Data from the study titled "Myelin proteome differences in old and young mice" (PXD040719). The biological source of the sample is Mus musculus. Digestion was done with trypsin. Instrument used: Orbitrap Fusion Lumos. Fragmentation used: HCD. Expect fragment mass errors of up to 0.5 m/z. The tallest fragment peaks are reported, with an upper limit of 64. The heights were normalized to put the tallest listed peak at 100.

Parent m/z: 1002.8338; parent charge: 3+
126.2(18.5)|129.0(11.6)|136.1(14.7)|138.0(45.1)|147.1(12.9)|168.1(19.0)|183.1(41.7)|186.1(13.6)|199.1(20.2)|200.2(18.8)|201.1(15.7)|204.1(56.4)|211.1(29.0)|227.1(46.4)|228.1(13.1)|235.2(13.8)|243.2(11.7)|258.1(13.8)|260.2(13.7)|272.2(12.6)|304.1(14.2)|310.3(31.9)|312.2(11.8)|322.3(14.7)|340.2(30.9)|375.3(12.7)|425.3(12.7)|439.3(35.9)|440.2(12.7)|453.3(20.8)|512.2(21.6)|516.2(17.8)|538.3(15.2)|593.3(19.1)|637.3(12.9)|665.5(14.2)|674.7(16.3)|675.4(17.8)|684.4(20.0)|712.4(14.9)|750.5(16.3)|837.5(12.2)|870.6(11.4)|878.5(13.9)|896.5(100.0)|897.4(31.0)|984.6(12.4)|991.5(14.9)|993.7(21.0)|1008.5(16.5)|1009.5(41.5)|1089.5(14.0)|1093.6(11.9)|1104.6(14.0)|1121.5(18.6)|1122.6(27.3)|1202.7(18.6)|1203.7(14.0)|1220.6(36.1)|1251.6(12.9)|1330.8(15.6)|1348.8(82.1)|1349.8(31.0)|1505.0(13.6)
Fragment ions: none
Candidates: unidentified